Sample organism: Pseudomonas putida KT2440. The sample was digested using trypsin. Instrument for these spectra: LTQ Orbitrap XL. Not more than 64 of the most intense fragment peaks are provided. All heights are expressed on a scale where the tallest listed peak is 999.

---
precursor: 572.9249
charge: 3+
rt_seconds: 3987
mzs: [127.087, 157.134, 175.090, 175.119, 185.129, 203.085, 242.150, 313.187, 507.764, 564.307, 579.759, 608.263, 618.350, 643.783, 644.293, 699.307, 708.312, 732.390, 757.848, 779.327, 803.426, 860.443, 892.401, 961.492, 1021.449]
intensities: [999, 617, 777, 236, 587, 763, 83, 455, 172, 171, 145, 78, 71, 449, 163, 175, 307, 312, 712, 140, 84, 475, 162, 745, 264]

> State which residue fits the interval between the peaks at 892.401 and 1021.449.
They sit 129.048 apart, and that matches glutamate (E) (residue mass 129.043).

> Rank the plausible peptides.
AMVEAGHEIC[Carbamidomethyl]SHGYR
Certainty: very strong, 99%
Next best: nothing close

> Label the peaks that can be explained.
175.090 is a2; 175.119 is y1; 203.085 is b2; 579.759 is y9²⁺; 608.263 is y10²⁺; 643.783 is y11²⁺; 699.307 is y12-H2O²⁺; 708.312 is y12²⁺; 757.848 is y13²⁺; 779.327 is y6; 892.401 is y7; 1021.449 is y8

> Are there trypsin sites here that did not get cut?
None.

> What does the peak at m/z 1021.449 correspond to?
m/z 1021.449, ion y8, the last 8 residues (EICSHGYR), charge 1+.

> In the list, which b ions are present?
b2.